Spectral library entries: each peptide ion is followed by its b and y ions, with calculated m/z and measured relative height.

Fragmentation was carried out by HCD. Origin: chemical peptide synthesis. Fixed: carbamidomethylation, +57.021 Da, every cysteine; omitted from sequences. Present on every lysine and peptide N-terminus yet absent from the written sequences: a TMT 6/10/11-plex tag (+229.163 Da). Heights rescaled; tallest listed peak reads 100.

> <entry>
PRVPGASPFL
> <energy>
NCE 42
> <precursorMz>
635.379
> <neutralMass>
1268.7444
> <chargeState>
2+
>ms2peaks
peak 132.102 10 "y1", peak 279.170 78 "y2", peak 368.737 28 "b5^2+", peak 376.223 47 "y3", peak 404.256 33 "b6^2+",
peak 447.772 100 "b7^2+", peak 463.255 6 "y4", peak 483.324 41 "b2", peak 496.298 49 "b8^2+", peak 569.832 15 "b9^2+",
peak 582.393 17 "b3", peak 679.445 1 "b4", peak 688.366 9 "y7", peak 736.467 26 "b5", peak 787.435 2 "y8",
peak 807.504 31 "b6", peak 894.536 76 "b7", peak 1138.657 3 "b9"

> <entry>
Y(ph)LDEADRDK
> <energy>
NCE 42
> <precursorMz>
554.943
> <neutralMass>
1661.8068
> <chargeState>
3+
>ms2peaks
peak 324.206 75 "y3^2+", peak 376.276 64 "y1", peak 381.719 7 "y4^2+", peak 417.238 43 "y5^2+", peak 473.200 33 "b1",
peak 481.759 93 "y6^2+", peak 491.303 47 "y2", peak 539.272 6 "y7^2+", peak 586.284 14 "b2", peak 586.763 6 "b7^2+",
peak 595.814 12 "y8^2+", peak 644.276 16 "b8^2+", peak 647.404 5 "y3", peak 701.311 100 "b3", peak 830.353 33 "b4",
peak 901.391 9 "b5", peak 1016.418 18 "b6"

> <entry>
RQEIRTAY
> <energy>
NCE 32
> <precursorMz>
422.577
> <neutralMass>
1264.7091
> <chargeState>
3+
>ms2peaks
peak 182.081 100 "y1", peak 193.639 29 "b1^2+", peak 253.118 13 "y2", peak 257.669 6 "b2^2+", peak 322.190 40 "b3^2+",
peak 378.732 13 "b4^2+", peak 386.271 14 "b1", peak 440.730 10 "y7^2+", peak 507.306 5 "b6^2+", peak 510.267 35 "y4",
peak 542.825 6 "b7^2+", peak 623.351 57 "y5", peak 643.372 5 "b3", peak 752.394 25 "y6", peak 880.452 25 "y7"

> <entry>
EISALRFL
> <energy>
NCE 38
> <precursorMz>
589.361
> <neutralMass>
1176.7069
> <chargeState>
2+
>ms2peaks
peak 132.102 11 "y1", peak 279.170 41 "y2", peak 359.213 79 "b1", peak 435.271 8 "y3", peak 450.279 58 "b6^2+",
peak 472.297 30 "b2", peak 523.813 5 "b7^2+", peak 548.355 4 "y4", peak 559.329 41 "b3", peak 619.393 6 "y5",
peak 630.366 100 "b4", peak 706.425 24 "y6", peak 743.450 31 "b5", peak 819.509 19 "y7"

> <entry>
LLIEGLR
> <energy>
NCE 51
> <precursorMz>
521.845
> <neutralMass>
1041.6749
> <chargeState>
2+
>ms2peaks
peak 175.119 96 "y1", peak 288.203 5 "y2", peak 343.254 92 "b1", peak 345.224 38 "y3", peak 456.338 100 "b2",
peak 474.267 8 "y4", peak 569.422 32 "b3", peak 587.351 7 "y5", peak 698.465 17 "b4", peak 700.435 8 "y6",
peak 755.486 7 "b5"

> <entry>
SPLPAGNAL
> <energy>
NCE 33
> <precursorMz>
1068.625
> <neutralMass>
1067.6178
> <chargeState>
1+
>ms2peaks
peak 317.202 40 "b1", peak 374.203 1 "y4", peak 414.255 5 "b2", peak 445.241 1 "y5", peak 527.339 100 "b3",
peak 542.293 64 "y6", peak 624.392 3 "b4", peak 655.377 4 "y7", peak 695.429 19 "b5", peak 752.450 29 "b6",
peak 866.493 19 "b7", peak 937.530 12 "b8"

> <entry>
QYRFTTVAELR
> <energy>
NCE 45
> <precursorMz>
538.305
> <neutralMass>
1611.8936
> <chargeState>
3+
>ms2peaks
peak 120.081 82 "imm(F)", peak 175.119 80 "y1", peak 288.203 15 "y2", peak 358.229 100 "b1", peak 412.734 2 "b4^2+",
peak 417.246 4 "y3", peak 488.283 11 "y4", peak 521.292 83 "b2", peak 546.812 2 "y9^2+", peak 587.351 5 "y5",
peak 688.399 4 "y6", peak 789.446 3 "y7", peak 936.515 1 "y8"

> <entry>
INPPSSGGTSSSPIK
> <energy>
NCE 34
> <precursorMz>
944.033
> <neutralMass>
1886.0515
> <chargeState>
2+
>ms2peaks
peak 343.254 50 "b1", peak 376.276 40 "y1", peak 457.297 100 "b2", peak 489.360 1 "y2", peak 554.350 11 "b3",
peak 586.413 46 "y3", peak 667.362 9 "y12^2+", peak 673.445 13 "y4", peak 715.888 83 "y13^2+", peak 738.435 5 "b5",
peak 760.477 9 "y5", peak 772.910 7 "y14^2+", peak 825.467 5 "b6", peak 847.509 10 "y6", peak 882.488 3 "b7",
peak 939.510 2 "b8", peak 948.556 4 "y7", peak 1005.578 4 "y8", peak 1040.557 2 "b9", peak 1062.599 9 "y9",
peak 1127.589 2 "b10", peak 1149.631 7 "y10", peak 1214.621 4 "b11", peak 1236.663 7 "y11", peak 1301.653 9 "b12",
peak 1333.716 18 "y12", peak 1430.769 46 "y13", peak 1511.790 5 "b14", peak 1544.812 12 "y14"

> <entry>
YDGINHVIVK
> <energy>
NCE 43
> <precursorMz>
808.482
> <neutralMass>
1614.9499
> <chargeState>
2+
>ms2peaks
peak 376.276 99 "y1", peak 393.234 27 "b1", peak 465.238 17 "b6^2+", peak 475.344 62 "y2", peak 508.260 91 "b2",
peak 514.772 4 "b7^2+", peak 565.282 72 "b3", peak 588.428 58 "y3", peak 678.366 44 "b4", peak 687.497 27 "y4",
peak 792.409 100 "b5", peak 824.556 13 "y5", peak 929.468 67 "b6", peak 938.598 8 "y6", peak 1028.536 22 "b7",
peak 1141.620 10 "b8"

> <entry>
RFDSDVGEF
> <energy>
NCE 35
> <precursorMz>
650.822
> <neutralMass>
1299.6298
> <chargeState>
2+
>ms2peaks
peak 166.086 22 "y1", peak 352.150 1 "y3", peak 368.203 3 "b4^2+", peak 386.271 3 "b1", peak 425.716 100 "b5^2+",
peak 475.251 7 "b6^2+", peak 503.761 19 "b7^2+", peak 568.283 21 "b8^2+", peak 648.367 6 "b3", peak 735.399 1 "b4",
peak 850.426 18 "b5", peak 949.494 3 "b6", peak 1006.516 6 "b7", peak 1135.558 3 "b8"